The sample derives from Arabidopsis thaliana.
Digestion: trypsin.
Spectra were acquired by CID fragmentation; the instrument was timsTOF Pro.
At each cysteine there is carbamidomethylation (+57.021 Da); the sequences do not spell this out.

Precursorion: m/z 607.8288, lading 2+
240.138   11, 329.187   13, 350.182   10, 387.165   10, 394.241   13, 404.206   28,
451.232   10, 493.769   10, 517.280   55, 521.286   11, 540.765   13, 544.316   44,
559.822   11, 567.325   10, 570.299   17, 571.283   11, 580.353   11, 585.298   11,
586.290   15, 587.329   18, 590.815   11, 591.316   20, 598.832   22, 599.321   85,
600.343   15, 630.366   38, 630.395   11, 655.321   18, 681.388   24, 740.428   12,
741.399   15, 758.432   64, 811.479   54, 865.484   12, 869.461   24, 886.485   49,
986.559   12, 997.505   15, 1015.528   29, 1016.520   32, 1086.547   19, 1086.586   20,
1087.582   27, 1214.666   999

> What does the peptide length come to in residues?
10 residues long.

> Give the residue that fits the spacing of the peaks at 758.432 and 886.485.
Spacing 128.053 -> glutamine (Q), residue mass 128.059.

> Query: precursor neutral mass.
1213.643 Da [(m/z − 1.00728) × 2].

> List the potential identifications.
KAEQQLINDR
How sure: 0.99
Not ruled out: nothing close

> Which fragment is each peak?
329.187 = b3 | 387.165 = y3-NH3 | 517.280 = y4 | 598.832 = precursor-H2O^2+ | 599.321 = precursor-NH3^2+ | 630.366 = y5 | 741.399 = y6-NH3 | 758.432 = y6 | 811.479 = b7 | 869.461 = y7-NH3 | 886.485 = y7 | 1015.528 = y8 | 1214.666 = precursor

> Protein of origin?
Aspartate aminotransferase 3, chloroplastic (ASP3, P46644), residues 98 to 107 (other genes whose proteins hold it: 1).